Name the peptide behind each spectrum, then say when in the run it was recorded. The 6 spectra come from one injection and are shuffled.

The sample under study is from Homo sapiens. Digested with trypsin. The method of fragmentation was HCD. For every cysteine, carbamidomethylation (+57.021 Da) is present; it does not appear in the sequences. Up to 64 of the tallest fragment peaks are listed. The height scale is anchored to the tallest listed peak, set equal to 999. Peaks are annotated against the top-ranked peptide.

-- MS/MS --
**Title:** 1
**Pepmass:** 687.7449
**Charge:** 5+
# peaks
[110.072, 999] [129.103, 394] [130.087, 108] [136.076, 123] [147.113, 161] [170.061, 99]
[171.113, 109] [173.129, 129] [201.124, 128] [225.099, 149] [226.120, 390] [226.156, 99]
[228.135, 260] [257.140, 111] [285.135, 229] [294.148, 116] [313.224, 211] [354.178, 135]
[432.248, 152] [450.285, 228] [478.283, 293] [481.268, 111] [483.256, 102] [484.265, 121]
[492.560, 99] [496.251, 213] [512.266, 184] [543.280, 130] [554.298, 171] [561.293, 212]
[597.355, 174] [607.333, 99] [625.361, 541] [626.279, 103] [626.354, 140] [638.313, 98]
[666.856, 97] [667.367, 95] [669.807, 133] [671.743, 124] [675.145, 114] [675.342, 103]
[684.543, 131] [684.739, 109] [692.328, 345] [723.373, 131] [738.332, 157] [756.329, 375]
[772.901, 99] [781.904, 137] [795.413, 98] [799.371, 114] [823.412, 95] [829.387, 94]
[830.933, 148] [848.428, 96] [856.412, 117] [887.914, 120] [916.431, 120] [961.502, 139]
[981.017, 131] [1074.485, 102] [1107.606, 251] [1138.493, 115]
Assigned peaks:
mz,ion
147.113,y1 +K
294.148,y2 +M(ox)
496.251,y4 +TT
756.329,y6 +ME
1138.493,y10
626.279,y11++ +L
669.807,y12++ +S
738.332,y13++ +H
492.560,y13+++
887.914,y16++ +IAD
171.113,b2 +LG
228.135,b3 +G
478.283,b5 +LH
1107.606,b10
554.298,b10++
666.856,b12++ +PQ
830.933,b15++ +QTV
795.413,b22+++
129.103,y1-H2O
130.087,y1-NH3
432.248,y4-CH4SO
561.293,y5-CH4SO
692.328,y6-CH4SO
829.387,y7-CH4SO
607.333,b6-H2O
481.268,b9-H2O++
772.901,b14-NH3++
450.285,a5
173.129,internal TV-CO
201.124,internal TV
225.099,internal HS
226.120,internal QP
226.156,internal PK
257.140,internal HF-CO
285.135,internal HF
354.178,internal QPQ
483.256,internal PKEQ
110.072,imm H
Top candidate: LGGLHFPKEQPQQTVIADHSLSASHMETTM(ox)K
Confidence in the match: confident, 98%
Elution time: 40.4 minutes

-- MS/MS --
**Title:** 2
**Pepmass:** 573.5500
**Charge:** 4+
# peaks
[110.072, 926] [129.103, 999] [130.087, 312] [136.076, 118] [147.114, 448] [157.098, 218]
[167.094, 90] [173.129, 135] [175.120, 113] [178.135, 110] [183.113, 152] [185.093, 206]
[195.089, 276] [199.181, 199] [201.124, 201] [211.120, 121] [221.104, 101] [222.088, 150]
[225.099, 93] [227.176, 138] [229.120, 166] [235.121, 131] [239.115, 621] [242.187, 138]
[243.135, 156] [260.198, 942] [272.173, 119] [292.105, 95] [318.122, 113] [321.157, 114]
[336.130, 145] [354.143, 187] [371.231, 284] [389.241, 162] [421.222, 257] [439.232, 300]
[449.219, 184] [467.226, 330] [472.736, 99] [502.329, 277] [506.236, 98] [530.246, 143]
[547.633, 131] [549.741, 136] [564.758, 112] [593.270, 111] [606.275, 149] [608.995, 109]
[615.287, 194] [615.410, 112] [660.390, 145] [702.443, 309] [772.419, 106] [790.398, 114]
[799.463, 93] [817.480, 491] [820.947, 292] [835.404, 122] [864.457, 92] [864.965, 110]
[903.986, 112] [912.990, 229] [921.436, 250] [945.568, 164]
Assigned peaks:
mz,ion
147.114,y1 +K
260.198,y2 +L
389.241,y3 +E
502.329,y4 +I
615.410,y5 +L
702.443,y6 +S
817.480,y7 +D
945.568,y8 +K
772.419,y14++
820.947,y15++ +P
547.633,y15+++
864.457,y16++ +S
912.990,y17++ +P
608.995,y17+++
229.120,b2 +ID
467.226,b4 +TH
835.404,b8
530.246,b10++ +HS
129.103,y1-H2O
130.087,y1-NH3
242.187,y2-H2O
371.231,y3-H2O
799.463,y7-H2O
903.986,y17-H2O++
449.219,b4-H2O
564.758,b11-H2O++
615.287,b12-H2O++
201.124,a2
439.232,a4
157.098,internal PS-CO
185.093,internal PS
199.181,internal LI-CO
211.120,internal TH-CO
221.104,internal TH-H2O
225.099,internal SH
227.176,internal LI
235.121,internal HP
239.115,internal TH
243.135,internal IE
336.130,internal DTH-H2O
354.143,internal DTH
506.236,internal PSPSH
593.270,internal PSPSHS
110.072,imm H
864.965,y16++ 13C
Top candidate: IDTHPSPSHSSTVKDSLIELK
Confidence in the match: fairly confident, 90%
Elution time: 35.6 minutes

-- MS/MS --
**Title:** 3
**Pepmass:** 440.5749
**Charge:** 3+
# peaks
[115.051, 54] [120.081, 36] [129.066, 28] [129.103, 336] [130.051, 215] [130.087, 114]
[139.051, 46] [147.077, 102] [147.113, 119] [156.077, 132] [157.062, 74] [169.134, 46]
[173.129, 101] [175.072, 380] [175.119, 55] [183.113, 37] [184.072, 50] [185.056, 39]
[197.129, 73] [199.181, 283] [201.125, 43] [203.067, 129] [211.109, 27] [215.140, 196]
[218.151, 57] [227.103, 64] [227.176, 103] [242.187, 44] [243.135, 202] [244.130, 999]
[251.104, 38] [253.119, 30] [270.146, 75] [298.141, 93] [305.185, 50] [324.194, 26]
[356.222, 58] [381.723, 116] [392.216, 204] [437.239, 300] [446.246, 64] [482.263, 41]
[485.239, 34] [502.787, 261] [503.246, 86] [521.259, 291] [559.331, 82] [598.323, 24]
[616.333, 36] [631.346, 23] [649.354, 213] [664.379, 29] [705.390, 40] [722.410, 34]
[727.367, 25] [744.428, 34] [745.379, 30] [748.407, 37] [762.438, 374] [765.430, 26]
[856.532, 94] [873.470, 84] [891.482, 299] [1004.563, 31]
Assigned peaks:
mz,ion
147.113,y1 +K
218.151,y2 +A
305.185,y3 +S
392.216,y4 +S
521.259,y5 +E
649.354,y6 +K
762.438,y7 +L
381.723,y7++
891.482,y8 +E
446.246,y8++
1004.563,y9 +I
502.787,y9++
559.331,y10++ +L
203.067,b2 +DS
129.103,y1-H2O
130.087,y1-NH3
201.125,y2-NH3
503.246,y5-H2O
631.346,y6-H2O
744.428,y7-H2O
873.470,y8-H2O
437.239,y8-H2O++
185.056,b2-H2O
298.141,b3-H2O
175.072,a2
199.181,internal LI-CO
215.140,internal IE-CO
227.176,internal LI
242.187,internal LK
243.135,internal IE
356.222,internal LIE
Top candidate: DSLIELKESSAK
Confidence in the match: confident, 99%
Elution time: 33.9 minutes

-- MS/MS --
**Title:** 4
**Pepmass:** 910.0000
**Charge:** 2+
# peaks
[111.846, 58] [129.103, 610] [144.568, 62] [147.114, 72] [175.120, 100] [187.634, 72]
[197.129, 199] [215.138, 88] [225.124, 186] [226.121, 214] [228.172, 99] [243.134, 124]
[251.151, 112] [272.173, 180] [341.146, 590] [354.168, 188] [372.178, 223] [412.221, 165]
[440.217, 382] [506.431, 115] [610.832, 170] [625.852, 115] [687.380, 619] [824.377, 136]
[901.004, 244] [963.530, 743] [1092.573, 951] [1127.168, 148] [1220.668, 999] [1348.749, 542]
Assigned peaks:
mz,ion
175.120,y1 +R
272.173,y2 +P
687.380,y6
963.530,y8 +YL
1092.573,y9 +E
1220.668,y10 +K
610.832,y10++
243.134,b2 +EI
372.178,b3 +E
225.124,b2-H2O
354.168,b3-H2O
215.138,a2
901.004,precursor-H2O++
226.121,internal QP
228.172,internal VK
Top candidate: EIEVKKEYLSSLQPR
Confidence in the match: fairly confident, 90%
Elution time: 37.9 minutes

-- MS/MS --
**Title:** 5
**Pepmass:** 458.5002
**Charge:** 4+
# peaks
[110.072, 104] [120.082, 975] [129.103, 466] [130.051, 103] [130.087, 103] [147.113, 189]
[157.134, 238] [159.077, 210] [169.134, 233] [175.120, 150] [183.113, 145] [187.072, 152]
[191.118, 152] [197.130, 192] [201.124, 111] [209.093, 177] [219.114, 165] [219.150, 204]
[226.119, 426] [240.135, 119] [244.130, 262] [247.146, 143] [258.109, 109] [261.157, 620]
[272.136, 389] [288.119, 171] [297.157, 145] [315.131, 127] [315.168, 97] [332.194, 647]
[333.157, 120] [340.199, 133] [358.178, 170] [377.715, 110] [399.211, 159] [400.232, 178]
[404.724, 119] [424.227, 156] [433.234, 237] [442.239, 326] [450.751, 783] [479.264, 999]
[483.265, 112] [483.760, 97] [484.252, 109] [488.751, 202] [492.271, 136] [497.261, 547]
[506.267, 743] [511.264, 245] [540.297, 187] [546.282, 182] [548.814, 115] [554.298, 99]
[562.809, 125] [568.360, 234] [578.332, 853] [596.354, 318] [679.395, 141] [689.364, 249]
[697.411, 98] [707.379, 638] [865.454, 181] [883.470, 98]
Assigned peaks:
mz,ion
147.113,y1 +K
261.157,y2 +N
332.194,y3 +A
479.264,y4 +F
240.135,y4++
578.332,y5 +V
707.379,y6 +E
272.136,b2 +RD
400.232,b3 +K
596.354,b5 +PV
377.715,b7++ +TG
883.470,b8 +E
442.239,b8++
506.267,b9++ +Q
562.809,b10++ +I
129.103,y1-H2O
130.087,y1-NH3
244.130,y2-NH3
315.168,y3-NH3
689.364,y6-H2O
679.395,b6-H2O
340.199,b6-H2O++
865.454,b8-H2O
433.234,b8-H2O++
497.261,b9-H2O++
554.298,b10-NH3++
568.360,a5
159.077,internal TG
169.134,internal PV-CO
183.113,internal VT-H2O
187.072,internal GE
191.118,internal FA-CO
197.130,internal PV
201.124,internal VT
219.114,internal FA
219.150,internal VF-CO
247.146,internal VF
258.109,internal EQ
288.119,internal TGE
315.131,internal GEQ
333.157,internal FAN
120.082,imm F
Top candidate: RDKPVTGEQIEVFANK
Confidence in the match: confident, 99%
Elution time: 35.3 minutes

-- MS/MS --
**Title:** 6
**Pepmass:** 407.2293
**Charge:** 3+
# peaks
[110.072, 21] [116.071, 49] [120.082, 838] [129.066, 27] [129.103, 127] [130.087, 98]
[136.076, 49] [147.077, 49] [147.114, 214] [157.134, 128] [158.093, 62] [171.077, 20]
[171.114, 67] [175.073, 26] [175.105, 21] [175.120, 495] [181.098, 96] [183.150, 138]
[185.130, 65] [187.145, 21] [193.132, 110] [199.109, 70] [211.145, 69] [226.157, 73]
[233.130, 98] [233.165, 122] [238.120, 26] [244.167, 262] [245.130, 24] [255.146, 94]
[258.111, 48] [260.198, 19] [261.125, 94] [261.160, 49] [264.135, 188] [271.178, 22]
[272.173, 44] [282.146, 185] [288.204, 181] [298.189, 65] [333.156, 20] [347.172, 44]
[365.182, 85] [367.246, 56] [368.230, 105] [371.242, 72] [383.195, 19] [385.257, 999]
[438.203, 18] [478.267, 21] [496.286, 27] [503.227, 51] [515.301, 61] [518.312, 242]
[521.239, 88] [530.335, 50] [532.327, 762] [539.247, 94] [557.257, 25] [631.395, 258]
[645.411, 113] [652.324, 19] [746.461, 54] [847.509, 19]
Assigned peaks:
mz,ion
175.120,y1 +R
288.204,y2 +I
385.257,y3 +P
193.132,y3++
532.327,y4 +F
645.411,y5 +I
746.461,y6 +T
847.509,y7 +T
175.073,b2 +SS
158.093,y1-NH3
271.178,y2-NH3
367.246,y3-H2O
368.230,y3-NH3
515.301,y4-NH3
258.111,b3-H2O
557.257,b6-H2O
147.077,a2
171.114,internal TP-CO
181.098,internal TP-H2O
183.150,internal PI-CO
199.109,internal TP
211.145,internal PI
233.165,internal IF-CO
245.130,internal FP
261.160,internal IF
120.082,imm F
Top candidate: SSTPTTIFPIR
Confidence in the match: confident, 99%
Elution time: 45.2 minutes